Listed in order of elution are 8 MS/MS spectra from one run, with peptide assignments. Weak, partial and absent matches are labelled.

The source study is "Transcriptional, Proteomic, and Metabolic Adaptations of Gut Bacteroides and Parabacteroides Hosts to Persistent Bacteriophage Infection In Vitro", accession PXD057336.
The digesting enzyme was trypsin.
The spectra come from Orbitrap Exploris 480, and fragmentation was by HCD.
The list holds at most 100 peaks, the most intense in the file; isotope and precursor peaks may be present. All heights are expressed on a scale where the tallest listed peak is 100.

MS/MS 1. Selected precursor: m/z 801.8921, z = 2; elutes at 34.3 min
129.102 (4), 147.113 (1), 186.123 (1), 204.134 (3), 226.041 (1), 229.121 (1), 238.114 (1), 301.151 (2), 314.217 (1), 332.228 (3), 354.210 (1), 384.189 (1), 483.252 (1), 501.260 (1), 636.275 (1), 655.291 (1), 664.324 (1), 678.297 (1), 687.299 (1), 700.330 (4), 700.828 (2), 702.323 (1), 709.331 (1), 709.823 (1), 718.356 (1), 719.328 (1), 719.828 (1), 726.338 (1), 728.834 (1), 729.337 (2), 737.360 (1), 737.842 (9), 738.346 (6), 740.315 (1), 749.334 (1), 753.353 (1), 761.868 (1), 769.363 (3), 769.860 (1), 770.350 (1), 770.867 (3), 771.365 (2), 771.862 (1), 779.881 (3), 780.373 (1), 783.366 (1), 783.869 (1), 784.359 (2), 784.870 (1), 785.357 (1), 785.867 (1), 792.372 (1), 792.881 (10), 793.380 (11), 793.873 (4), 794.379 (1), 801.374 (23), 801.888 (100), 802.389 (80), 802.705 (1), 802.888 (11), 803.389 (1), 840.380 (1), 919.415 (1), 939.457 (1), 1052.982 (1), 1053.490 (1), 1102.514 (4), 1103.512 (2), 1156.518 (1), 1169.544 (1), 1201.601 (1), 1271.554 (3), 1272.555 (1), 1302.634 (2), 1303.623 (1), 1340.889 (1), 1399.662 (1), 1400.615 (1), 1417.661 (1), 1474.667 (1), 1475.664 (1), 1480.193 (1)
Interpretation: KGDTVYVNAGEDKGK + a sodium ion in place of a proton (+21.982 Da) (site open) (fairly high, 90%)
Neutral mass: 1601.770 Da
Peak annotations: 129.102 is y1-H2O, 147.113 is y1, 186.123 is b2, 204.134 is y2, 301.151 is b3, 314.217 is y3-H2O, 332.228 is y3, 384.189 is b4-H2O, 483.252 is b5-H2O, 501.260 is b5, 636.275 is b12 2+, 655.291 is y6, 664.324 is b6, 700.330 is b13 2+, 700.828 is b13 2+ iso1, 709.331 is y13 2+, 719.828 is b14-H2O 2+, 726.338 is y7, 728.834 is b14 2+, 729.337 is y14-NH3 2+, 737.842 is y14 2+, 738.346 is y14 2+ iso1, 792.881 is p-H2O 2+, 793.380 is p-NH3 2+, 801.888 is p 2+, 802.389 is p 2+ iso1, 802.888 is p 2+ iso2, 803.389 is p 2+ iso3, 840.380 is y8, 939.457 is y9, 1102.514 is y10, 1103.512 is y10 iso1, 1156.518 is b11, 1201.601 is y11, 1271.554 is b12, 1272.555 is b12 iso1, 1302.634 is y12, 1399.662 is b13, 1400.615 is y13-NH3, 1417.661 is y13, 1474.667 is y14, 1475.664 is y14 iso1

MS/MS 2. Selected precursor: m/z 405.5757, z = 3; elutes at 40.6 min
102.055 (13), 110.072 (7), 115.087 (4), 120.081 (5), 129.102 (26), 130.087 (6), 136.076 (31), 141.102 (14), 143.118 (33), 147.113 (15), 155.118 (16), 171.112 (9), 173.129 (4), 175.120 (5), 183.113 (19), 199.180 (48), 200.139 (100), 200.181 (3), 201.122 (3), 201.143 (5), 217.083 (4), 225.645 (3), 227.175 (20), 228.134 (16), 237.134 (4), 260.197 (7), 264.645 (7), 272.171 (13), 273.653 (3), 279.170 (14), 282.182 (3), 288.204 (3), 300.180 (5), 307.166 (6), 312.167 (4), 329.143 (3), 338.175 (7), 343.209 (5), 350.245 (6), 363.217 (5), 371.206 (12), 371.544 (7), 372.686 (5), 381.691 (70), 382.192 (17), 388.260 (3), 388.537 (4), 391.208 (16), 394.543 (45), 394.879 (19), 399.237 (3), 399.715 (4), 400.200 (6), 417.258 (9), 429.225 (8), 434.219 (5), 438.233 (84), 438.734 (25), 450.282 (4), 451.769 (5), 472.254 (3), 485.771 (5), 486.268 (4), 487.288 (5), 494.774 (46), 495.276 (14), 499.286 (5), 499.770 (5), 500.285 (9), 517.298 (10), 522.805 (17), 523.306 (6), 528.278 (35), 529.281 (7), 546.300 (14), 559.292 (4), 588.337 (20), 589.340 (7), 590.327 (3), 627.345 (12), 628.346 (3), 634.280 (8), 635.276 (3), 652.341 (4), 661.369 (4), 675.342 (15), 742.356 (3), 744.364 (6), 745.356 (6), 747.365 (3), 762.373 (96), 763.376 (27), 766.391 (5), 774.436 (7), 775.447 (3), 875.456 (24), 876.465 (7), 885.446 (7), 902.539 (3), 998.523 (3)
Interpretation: AVAAKDNITAIK (medium, 80%)
Neutral mass: 1213.705 Da
Peak annotations: 129.102 is y1-H2O, 130.087 is y1-NH3, 143.118 is a2, 147.113 is y1, 171.112 is b2, 260.197 is y2, 451.769 is y8 2+, 487.288 is y9 2+, 522.805 is y10 2+, 523.306 is y10 2+ iso1, 652.341 is b7-H2O, 774.436 is y7, 775.447 is y7 iso1, 902.539 is y8

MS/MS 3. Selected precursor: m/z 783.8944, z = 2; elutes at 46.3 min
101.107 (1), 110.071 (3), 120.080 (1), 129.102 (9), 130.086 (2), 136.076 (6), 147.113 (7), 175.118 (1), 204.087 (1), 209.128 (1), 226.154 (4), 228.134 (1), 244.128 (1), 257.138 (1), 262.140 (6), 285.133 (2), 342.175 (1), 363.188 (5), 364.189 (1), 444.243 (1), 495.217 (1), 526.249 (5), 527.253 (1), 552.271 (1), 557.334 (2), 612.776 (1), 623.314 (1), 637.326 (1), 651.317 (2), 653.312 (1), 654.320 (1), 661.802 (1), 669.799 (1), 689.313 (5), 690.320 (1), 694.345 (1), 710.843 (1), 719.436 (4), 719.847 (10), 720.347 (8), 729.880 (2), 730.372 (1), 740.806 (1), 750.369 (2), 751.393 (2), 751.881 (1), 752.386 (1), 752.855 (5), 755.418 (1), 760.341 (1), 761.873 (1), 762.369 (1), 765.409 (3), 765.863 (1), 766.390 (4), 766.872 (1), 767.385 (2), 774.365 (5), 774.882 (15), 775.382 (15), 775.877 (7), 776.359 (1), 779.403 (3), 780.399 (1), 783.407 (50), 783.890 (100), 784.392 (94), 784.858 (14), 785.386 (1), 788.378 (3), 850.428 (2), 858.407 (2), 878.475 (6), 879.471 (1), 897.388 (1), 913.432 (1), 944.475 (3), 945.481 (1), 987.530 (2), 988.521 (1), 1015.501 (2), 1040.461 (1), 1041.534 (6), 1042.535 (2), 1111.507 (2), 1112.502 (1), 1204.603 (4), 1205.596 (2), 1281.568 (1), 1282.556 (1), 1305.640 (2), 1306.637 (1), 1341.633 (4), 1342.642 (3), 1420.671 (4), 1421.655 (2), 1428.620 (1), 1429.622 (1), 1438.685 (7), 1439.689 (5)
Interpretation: KPTD(-h2o)GAAGVVYYTDK (medium, 75%); or KPT(-h2o)DGAAGVVYYTDK (very low, 10%)
Neutral mass: 1565.774 Da
Peak annotations, assuming the first: 101.107 is a1, 129.102 is y1-H2O, 130.086 is y1-NH3, 136.076 is Imm-Y, 147.113 is y1, 209.128 is b2-NH3, 226.154 is b2, 228.134 is int(AGV), 244.128 is y2-H2O, 262.140 is y2, 363.188 is y3, 364.189 is y3 iso1, 495.217 is int(PTD(-h2o)GAA), 526.249 is y4, 527.253 is int(VYYT), 552.271 is b6, 623.314 is b7, 689.313 is y5, 690.320 is y5 iso1, 710.843 is b14 2+, 719.847 is y14 2+, 720.347 is y14 2+ iso1, 762.369 is b9-NH3, 774.882 is p-H2O 2+, 775.382 is p-H2O 2+ iso1, 775.877 is p-H2O 2+ iso2, 779.403 is b9, 780.399 is b9 iso1, 783.890 is p 2+, 784.392 is p 2+ iso1, 788.378 is y6, 878.475 is b10, 879.471 is b10 iso1, 944.475 is y8, 945.481 is y8 iso1, 1015.501 is y9, 1041.534 is b11, 1042.535 is b11 iso1, 1204.603 is b12, 1205.596 is b12 iso1, 1305.640 is b13, 1306.637 is b13 iso1, 1341.633 is y13, 1342.642 is y13 iso1, 1420.671 is b14, 1421.655 is y14-NH3, 1438.685 is y14, 1439.689 is y14 iso1

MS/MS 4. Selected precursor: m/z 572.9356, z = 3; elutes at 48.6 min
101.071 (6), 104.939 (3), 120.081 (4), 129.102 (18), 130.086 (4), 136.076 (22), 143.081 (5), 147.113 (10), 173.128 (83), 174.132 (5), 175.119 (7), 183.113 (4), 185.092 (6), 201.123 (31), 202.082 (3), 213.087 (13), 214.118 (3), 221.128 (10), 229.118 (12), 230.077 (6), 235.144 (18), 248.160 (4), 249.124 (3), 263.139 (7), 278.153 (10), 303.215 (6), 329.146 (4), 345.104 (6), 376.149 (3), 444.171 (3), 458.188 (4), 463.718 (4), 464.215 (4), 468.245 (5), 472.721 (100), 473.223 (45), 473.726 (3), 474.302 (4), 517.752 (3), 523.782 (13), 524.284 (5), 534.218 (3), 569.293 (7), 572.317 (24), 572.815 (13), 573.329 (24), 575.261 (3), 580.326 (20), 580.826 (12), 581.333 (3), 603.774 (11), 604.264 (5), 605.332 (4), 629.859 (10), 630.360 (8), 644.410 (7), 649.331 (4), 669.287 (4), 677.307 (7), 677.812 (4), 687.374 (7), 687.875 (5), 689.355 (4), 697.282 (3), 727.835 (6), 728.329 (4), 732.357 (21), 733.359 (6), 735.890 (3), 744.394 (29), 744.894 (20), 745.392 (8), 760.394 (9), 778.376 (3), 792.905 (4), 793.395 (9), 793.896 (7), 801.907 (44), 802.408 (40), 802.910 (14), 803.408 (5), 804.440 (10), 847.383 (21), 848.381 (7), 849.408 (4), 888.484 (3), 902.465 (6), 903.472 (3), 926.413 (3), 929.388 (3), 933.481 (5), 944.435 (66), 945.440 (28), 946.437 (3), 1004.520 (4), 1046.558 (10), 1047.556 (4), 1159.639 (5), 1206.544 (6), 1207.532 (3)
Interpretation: VYTFGN(deam)GQAEGKADMK (fairly high, 90%)
Cleavages seen: 10 of 15
Neutral mass: 1715.785 Da
Peak annotations: 101.071 is Imm-Q, 120.081 is Imm-F, 129.102 is y1-H2O, 130.086 is y1-NH3, 136.076 is Imm-Y, 147.113 is y1, 235.144 is a2, 263.139 is b2, 278.153 is y2, 376.149 is y3-NH3, 517.752 is y10 2+, 575.261 is y11 2+, 603.774 is y12 2+, 649.331 is y6, 677.307 is y13 2+, 677.812 is y13 2+ iso1, 727.835 is y14 2+, 778.376 is y7, 849.408 is y8, 1206.544 is y12

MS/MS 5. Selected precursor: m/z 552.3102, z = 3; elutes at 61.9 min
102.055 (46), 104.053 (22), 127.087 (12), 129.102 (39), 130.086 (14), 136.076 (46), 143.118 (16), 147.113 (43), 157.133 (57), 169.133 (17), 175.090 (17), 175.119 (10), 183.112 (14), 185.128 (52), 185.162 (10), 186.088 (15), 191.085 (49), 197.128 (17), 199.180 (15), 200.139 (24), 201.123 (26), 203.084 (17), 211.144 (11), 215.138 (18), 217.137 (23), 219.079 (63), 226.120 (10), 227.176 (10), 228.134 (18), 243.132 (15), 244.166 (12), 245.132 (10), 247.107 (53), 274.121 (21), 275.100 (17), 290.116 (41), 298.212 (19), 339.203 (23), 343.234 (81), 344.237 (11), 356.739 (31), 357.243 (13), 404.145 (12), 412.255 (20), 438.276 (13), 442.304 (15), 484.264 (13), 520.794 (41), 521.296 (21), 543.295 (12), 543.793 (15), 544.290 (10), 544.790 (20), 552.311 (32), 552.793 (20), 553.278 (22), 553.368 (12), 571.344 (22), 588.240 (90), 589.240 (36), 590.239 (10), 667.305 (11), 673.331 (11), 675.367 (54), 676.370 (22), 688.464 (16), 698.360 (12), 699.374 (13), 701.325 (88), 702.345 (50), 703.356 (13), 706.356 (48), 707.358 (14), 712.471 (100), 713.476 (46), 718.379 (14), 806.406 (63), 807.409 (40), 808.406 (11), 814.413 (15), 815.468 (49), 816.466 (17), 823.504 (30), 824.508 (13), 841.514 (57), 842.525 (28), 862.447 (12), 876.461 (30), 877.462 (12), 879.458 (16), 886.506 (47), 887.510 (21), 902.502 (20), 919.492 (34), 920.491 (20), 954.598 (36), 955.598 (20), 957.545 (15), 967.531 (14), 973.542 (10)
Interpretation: QYE(-h2o)ANIIEPLQVKK (low, 45%); or QYEANIIE(-h2o)PLQVKK (very low, 10%)
Neutral mass: 1653.909 Da
Peak annotations, assuming the first: 102.055 is Imm-E, 129.102 is y1-H2O, 130.086 is y1-NH3, 136.076 is Imm-Y, 147.113 is y1, 274.121 is b2-H2O, 275.100 is b2-NH3, 339.203 is int(PLQ), 356.739 is y6 2+, 357.243 is y6 2+ iso1, 412.255 is y7-H2O 2+, 552.311 is p 3+, 588.240 is b5, 589.240 is b5 iso1, 590.239 is b5 iso2, 673.331 is a6, 701.325 is b6, 712.471 is y6, 713.476 is y6 iso1, 814.413 is b7, 823.504 is y7-H2O, 824.508 is y7-H2O iso1, 841.514 is y7, 842.525 is y7 iso1, 954.598 is y8, 955.598 is y8 iso1

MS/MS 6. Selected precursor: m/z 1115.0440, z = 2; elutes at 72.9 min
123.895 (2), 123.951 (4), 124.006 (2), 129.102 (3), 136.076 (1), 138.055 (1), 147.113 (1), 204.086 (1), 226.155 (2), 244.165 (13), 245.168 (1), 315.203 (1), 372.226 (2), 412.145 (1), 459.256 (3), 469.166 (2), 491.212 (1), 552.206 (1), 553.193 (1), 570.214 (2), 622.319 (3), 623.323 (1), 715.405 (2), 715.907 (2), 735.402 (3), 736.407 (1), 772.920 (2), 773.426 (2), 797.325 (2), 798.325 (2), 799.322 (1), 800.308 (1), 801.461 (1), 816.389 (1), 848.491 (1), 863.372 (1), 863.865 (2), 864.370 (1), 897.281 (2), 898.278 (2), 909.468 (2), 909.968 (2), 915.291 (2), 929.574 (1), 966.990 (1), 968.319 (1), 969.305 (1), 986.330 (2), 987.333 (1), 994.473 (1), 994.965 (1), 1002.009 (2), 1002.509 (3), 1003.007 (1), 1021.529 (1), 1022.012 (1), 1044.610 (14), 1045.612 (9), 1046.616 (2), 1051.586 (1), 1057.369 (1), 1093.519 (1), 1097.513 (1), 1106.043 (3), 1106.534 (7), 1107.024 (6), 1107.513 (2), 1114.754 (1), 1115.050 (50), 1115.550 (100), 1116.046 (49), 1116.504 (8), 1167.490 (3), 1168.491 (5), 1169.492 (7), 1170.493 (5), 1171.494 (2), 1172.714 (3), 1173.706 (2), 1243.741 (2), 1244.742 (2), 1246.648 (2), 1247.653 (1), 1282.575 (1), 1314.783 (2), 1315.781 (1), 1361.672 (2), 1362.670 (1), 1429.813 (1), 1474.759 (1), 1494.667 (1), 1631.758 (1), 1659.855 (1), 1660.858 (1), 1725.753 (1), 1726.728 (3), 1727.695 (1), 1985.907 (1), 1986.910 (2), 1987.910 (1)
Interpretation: TPYETYLN(deam)GLDKQEIANMK (medium, 75%)
Neutral mass: 2228.073 Da
Peak annotations: 129.102 is y1-H2O, 136.076 is Imm-Y, 147.113 is y1, 491.212 is b4, 816.389 is y7-NH3, 1106.043 is p-H2O 2+, 1106.534 is p-NH3 2+, 1246.648 is y11, 1247.653 is y11 iso1, 1361.672 is y12, 1362.670 is y12 iso1, 1474.759 is y13

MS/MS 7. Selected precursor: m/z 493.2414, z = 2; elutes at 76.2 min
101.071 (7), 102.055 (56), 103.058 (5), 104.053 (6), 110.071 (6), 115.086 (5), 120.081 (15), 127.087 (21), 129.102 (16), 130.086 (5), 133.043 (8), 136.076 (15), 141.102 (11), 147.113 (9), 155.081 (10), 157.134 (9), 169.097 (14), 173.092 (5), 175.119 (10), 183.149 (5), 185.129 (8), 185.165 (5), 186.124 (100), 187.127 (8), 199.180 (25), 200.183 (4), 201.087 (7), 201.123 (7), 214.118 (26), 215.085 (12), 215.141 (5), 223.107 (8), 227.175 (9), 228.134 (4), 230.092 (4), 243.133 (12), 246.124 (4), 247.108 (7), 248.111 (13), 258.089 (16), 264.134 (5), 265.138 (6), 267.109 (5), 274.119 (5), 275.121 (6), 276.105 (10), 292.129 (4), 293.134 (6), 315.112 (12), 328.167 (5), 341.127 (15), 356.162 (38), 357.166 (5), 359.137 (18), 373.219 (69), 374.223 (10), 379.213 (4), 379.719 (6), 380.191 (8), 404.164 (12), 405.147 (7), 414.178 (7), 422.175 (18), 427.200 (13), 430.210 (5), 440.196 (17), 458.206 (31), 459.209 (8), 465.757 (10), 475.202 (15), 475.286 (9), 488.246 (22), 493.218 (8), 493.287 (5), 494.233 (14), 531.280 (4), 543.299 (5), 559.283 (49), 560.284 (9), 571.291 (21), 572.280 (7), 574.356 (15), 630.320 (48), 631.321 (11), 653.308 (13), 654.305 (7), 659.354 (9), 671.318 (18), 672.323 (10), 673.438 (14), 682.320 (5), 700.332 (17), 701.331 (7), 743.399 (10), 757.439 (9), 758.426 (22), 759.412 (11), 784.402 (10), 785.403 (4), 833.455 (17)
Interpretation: C(pyrocam)VLAADPTR (medium, 75%)
Neutral mass: 984.468 Da
Peak annotations: 175.119 is y1, 215.085 is a2, 328.167 is a3, 356.162 is b3, 357.166 is b3 iso1, 373.219 is y3, 374.223 is y3 iso1, 427.200 is b4, 488.246 is y4, 559.283 is y5, 560.284 is y5 iso1, 630.320 is y6, 631.321 is y6 iso1, 743.399 is y7

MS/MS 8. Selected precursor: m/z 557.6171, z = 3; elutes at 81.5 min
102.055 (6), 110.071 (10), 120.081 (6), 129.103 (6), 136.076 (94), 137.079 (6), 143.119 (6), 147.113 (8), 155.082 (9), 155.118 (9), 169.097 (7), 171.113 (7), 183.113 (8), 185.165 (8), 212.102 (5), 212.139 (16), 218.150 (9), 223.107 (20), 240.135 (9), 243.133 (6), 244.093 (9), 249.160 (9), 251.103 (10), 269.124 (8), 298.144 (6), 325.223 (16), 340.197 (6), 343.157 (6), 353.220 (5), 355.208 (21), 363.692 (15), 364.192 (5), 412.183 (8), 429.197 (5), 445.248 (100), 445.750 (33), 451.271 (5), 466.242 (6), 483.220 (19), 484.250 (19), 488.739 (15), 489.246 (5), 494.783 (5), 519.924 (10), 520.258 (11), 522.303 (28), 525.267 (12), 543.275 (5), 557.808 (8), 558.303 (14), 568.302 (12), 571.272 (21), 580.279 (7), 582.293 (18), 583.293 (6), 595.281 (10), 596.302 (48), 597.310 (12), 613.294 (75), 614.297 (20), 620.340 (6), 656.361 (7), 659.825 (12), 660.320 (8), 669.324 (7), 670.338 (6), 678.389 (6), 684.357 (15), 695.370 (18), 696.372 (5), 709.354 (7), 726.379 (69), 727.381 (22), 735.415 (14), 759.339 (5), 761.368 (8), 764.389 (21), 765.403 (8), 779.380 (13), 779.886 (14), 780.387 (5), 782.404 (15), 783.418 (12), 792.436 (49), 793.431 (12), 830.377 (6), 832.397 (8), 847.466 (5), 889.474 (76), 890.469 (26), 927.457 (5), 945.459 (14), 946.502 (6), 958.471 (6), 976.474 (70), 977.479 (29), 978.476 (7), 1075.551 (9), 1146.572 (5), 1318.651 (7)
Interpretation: IGT(-h2o)VGDAVSYIEEHAK (medium, 75%); or IGTVGD(-h2o)AVSYIEEHAK (very low, 15%)
Neutral mass: 1669.829 Da
Peak annotations, assuming the first: 102.055 is Imm-E, 110.071 is Imm-H, 129.103 is y1-H2O, 136.076 is Imm-Y, 137.079 is Imm-Y iso1, 143.119 is a2, 147.113 is y1, 155.118 is int(T(-h2o)V-CO), 171.113 is b2, 183.113 is int(T(-h2o)V), 218.150 is y2, 223.107 is int(SY-CO), 240.135 is int(GT(-h2o)V), 243.133 is int(IE), 244.093 is int(GDA), 251.103 is int(SY), 298.144 is y5-H2O 2+, 325.223 is a4, 353.220 is b4, 355.208 is y3, 363.692 is y6 2+, 364.192 is y6 2+ iso1, 466.242 is y4-H2O, 484.250 is y4, 488.739 is y8 2+, 519.924 is y15 3+, 520.258 is y15 3+ iso1, 525.267 is b6, 595.281 is y5-H2O, 596.302 is b7, 597.310 is b7 iso1, 613.294 is y5, 614.297 is y5 iso1, 659.825 is y12 2+, 660.320 is y12 2+ iso1, 695.370 is b8, 696.372 is b8 iso1, 709.354 is y13 2+, 726.379 is y6, 727.381 is y6 iso1, 764.389 is b9-H2O, 779.380 is y15 2+, 779.886 is y15 2+ iso1, 780.387 is y15 2+ iso2, 782.404 is b9, 927.457 is b10-H2O, 945.459 is b10, 958.471 is y8-H2O, 976.474 is y8, 977.479 is y8 iso1, 978.476 is y8 iso2, 1075.551 is y9, 1146.572 is y10